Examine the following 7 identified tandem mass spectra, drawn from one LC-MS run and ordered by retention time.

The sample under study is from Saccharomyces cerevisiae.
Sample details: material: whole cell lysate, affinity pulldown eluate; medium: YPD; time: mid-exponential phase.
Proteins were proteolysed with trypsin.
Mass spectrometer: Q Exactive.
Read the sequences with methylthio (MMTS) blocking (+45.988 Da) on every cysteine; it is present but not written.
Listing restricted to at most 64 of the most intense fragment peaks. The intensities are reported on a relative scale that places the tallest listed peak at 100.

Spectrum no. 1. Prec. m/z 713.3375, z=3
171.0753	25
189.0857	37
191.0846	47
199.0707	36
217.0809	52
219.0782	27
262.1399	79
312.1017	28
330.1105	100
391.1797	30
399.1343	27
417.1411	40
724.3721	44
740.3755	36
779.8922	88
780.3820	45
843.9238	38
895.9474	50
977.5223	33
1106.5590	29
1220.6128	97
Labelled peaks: y2 +DK (262.1399), y3 +E (391.1797), y8 (977.5223), y9 +E (1106.5590), y10 +N (1220.6128), y12++ +NL (724.3721), y15++ +SQQ (895.9474), b2 +ES (217.0809), y13-NH3++ (779.8922), y14-NH3++ (843.9238), b2-H2O (199.0707), b3-H2O (330.1105), b4-H2O (417.1411), a2 (189.0857), int. SM-CO (191.0846), int. SM (219.0782)
Candidates, best first:
- ESMSQQNLNETTQKKEDK: highly likely, 90%
Calculated mass: 2136.9957 Da
Error: -2.4 ppm
Cleavages seen: 8 of 17
Observed mass: 2136.991 Da
Stretches of unproven order: E1-S2, S4-Q6, N7-L8, T11-K15, D17-K18

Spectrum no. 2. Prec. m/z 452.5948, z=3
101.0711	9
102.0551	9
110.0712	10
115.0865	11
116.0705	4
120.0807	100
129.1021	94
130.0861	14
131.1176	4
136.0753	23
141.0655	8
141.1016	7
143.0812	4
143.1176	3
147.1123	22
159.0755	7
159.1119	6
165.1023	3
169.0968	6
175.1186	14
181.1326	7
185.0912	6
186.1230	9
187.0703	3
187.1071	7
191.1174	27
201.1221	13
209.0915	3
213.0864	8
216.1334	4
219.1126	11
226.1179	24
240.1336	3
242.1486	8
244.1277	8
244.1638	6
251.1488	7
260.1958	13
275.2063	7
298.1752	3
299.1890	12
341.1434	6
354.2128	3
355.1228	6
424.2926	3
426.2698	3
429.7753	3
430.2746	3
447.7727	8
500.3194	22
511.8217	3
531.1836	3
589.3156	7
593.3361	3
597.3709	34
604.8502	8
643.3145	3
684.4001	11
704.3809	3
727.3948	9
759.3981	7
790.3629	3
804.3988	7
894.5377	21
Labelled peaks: y1 +K (147.1123), y2 +K (275.2063), y4 +PQ (500.3194), y5 +P (597.3709), y5++ (299.1890), y6 +S (684.4001), y8 +PL (894.5377), y8++ (447.7727), y9++ +K (511.8217), y11++ +AD (604.8502), b2 +FA (219.1126), b7 (759.3981), y1-H2O (129.1021), y1-NH3 (130.0861), y4-NH3++ (242.1486), a2 (191.1174), int. AD-CO (159.0755), int. SP (185.0912), int. AD (187.0703), int. LS (201.1221), int. DK-CO (216.1334), int. PQ (226.1179), int. DK (244.1277), int. PLS (298.1752), int. PQK (354.2128), int. KPLS (426.2698), imm Q (101.0711), imm F (120.0807)
Candidates, best first:
- FADKPLSPPQKK: almost certain, 99%
Calculated mass: 1354.7609 Da
Error: +1.2 ppm
Cleavages seen: 9 of 11
Observed mass: 1354.763 Da
Stretches of unproven order: P5-L6, P9-Q10

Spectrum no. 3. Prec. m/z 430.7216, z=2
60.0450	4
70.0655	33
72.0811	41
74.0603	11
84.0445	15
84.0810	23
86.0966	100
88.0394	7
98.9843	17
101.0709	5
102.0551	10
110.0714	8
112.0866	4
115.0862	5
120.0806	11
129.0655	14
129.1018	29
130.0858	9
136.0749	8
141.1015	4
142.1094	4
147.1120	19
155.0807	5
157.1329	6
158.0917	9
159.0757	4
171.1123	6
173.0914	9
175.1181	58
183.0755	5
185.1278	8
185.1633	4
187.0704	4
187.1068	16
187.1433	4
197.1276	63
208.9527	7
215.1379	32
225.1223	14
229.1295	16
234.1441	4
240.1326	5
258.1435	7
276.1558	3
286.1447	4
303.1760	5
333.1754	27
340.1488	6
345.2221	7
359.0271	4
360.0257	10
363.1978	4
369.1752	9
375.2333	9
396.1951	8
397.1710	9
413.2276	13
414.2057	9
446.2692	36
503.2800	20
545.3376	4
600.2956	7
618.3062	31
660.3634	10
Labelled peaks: y1 +K (147.1120), y2 +E (276.1558), y3 +G (333.1754), y5 +GL (503.2800), y6 +D (618.3062), y1-H2O (129.1018), y1-NH3 (130.0858), y2-H2O (258.1435), y6-H2O (600.2956), b2-H2O (225.1223), b3-H2O (340.1488), b4-H2O (397.1710), a1 (102.0551), a2 (215.1379), imm E-H2O (84.0445), imm K-NH3 (84.0810), imm L/I (86.0966), imm D (88.0394)
Candidates, best first:
- EIDGLGEK: almost certain, 99%
Calculated mass: 859.4287 Da
Error: -0.1 ppm
Cleavages seen: 5 of 7
Observed mass: 859.429 Da
Stretches of unproven order: E1-I2, G4-L5

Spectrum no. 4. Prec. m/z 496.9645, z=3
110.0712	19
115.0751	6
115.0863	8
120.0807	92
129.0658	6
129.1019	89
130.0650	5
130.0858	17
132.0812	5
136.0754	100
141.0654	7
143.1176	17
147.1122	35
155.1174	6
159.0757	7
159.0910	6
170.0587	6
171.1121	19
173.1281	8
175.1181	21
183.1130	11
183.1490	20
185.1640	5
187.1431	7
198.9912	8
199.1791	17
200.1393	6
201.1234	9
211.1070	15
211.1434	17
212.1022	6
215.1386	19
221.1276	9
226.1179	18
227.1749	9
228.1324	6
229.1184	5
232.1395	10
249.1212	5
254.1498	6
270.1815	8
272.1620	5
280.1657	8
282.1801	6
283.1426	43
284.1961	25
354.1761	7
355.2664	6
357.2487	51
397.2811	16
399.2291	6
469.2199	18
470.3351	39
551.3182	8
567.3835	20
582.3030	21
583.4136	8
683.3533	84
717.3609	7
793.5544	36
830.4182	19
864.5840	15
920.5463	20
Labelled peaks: y1 +K (147.1122), y3 +PL (357.2487), y4 +I (470.3351), y5 +P (567.3835), y5++ (284.1961), y8 +PQQ (920.5463), b2 +VA (171.1121), b3 +T (272.1620), y1-H2O (129.1019), y1-NH3 (130.0858), b3-H2O (254.1498), b6-H2O (551.3182), a2 (143.1176), int. PQQ (354.1761)
Candidates, best first:
- VATPSIPQQPIPLK: almost certain, 99%
Calculated mass: 1487.8712 Da
Error: +0.3 ppm
Cleavages seen: 7 of 13
Observed mass: 1487.872 Da
Stretches of unproven order: V1-A2, P4-I6, P7-Q9, P12-L13

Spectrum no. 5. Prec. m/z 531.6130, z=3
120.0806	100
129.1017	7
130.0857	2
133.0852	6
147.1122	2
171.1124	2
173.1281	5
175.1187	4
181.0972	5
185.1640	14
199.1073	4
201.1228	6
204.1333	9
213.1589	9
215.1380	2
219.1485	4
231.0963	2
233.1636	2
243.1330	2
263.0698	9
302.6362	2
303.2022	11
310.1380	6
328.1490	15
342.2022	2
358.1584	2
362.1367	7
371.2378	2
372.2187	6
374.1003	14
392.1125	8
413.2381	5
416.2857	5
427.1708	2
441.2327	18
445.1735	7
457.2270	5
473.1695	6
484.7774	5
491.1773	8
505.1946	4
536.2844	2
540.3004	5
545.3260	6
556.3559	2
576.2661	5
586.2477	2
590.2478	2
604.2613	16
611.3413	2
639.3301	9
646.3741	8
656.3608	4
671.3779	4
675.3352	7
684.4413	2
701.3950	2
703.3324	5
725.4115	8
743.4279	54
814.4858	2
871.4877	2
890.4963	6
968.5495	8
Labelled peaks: y1 +K (147.1122), y2 +G (204.1333), y3 +V (303.2022), y4 +I (416.2857), y5 +E (545.3260), y6 +T (646.3741), y7 +P (743.4279), y7++ (372.2187), y8 +F (890.4963), b2 +VL (213.1589), b3 +E (342.2022), b4 +D (457.2270), b5 +M[+15.9949] (604.2613), b6 +V (703.3324), y1-H2O (129.1017), y1-NH3 (130.0857), y7-H2O (725.4115), b5-H2O (586.2477), b6-CH4SO (639.3301), a2 (185.1640), a5 (576.2661), a6 (675.3352), int. PT-CO (171.1124), int. PT-H2O (181.0972), int. PT (199.1073), int. LE-CO (215.1380), int. TE (231.0963), int. LE (243.1330), int. DM[+15.9949] (263.0698), int. PTE-H2O (310.1380), int. PTE (328.1490), int. LED (358.1584), int. DM[+15.9949]V (362.1367), int. EDM[+15.9949]-H2O (374.1003), int. EDM[+15.9949] (392.1125), int. PTEI (441.2327), int. EDM[+15.9949]V (491.1773), int. LEDM[+15.9949] (505.1946), int. PTEIV (540.3004), imm F (120.0806)
Candidates, best first:
- VLEDM[+15.9949]VFPTEIVGK: almost certain, 99%
Calculated mass: 1591.8167 Da
Error: +0.3 ppm
Cleavages seen: 12 of 13
Observed mass: 1591.817 Da
Stretches of unproven order: V1-L2

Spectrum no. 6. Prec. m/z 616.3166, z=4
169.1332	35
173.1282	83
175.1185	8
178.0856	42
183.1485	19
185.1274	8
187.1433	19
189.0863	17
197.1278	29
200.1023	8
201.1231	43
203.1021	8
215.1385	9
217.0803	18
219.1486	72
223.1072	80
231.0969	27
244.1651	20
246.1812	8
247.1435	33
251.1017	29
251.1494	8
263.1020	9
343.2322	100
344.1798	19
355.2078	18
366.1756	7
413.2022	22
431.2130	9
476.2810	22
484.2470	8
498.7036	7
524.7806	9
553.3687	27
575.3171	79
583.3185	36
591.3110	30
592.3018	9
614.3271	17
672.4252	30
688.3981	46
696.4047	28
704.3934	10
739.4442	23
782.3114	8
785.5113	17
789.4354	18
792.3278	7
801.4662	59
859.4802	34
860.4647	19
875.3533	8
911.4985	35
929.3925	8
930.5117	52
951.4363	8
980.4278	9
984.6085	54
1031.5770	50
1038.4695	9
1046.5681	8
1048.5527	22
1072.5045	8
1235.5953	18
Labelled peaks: y3 +HAK (355.2078), y4 +E (484.2470), y5 +V (583.3185), y6 +L (696.4047), y7 +Y (859.4802), y8 +A (930.5117), y16+++ (614.3271), b2 +YS (251.1017), b10 (1235.5953), y2-NH3 (201.1231), a2 (223.1072), int. VEH (366.1756)
Candidates, best first:
- YSELEKEVEQPSLAYLVEHAK: highly likely, 90%
Calculated mass: 2461.2377 Da
Error: -0.2 ppm
Cleavages seen: 9 of 20
Observed mass: 2461.237 Da
Stretches of unproven order: Y1-S2, E3-E5, K6-Q10, P11-L13, H19-K21

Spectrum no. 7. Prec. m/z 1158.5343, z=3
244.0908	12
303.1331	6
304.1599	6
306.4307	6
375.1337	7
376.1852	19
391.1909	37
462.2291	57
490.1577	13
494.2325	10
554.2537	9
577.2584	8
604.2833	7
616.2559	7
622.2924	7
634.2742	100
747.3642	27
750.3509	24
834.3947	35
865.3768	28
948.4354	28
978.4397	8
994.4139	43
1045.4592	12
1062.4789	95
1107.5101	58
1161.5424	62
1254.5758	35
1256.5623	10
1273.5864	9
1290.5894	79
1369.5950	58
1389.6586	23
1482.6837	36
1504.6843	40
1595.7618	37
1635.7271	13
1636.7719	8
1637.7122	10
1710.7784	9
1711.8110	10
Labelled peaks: y2 +ER (304.1599), y3 +S (391.1909), y4 +A (462.2291), y5 +D (577.2584), y6 +G (634.2742), y7 +I (747.3642), y8 +S (834.3947), y9 +N (948.4354), y10 +N (1062.4789), y11 +V (1161.5424), y12 +E (1290.5894), y13 +V (1389.6586), y14 +D (1504.6843), y15 +M (1635.7271), b4 (494.2325), b5 +Q (622.2924), b6 +Q (750.3509), b7 +D (865.3768), b8 +E (994.4139), b9 +L (1107.5101), b9++ (554.2537), b10 +F (1254.5758), b11 +D (1369.5950), b12 +L (1482.6837), b13 +L (1595.7618), b14 +D (1710.7784), y10-NH3 (1045.4592), b5-H2O (604.2833), b5-NH3++ (303.1331), int. QD (244.0908), int. DQM (375.1337), int. LFD (376.1852), int. DQMD (490.1577)
Candidates, best first:
- HVEQQQDELFDLLDQMDVEVNNSIGDASER: almost certain, 99%
Calculated mass: 3472.5689 Da
Error: +3.5 ppm
Cleavages seen: 25 of 29
Observed mass: 3472.581 Da
Stretches of unproven order: H1-Q4, E29-R30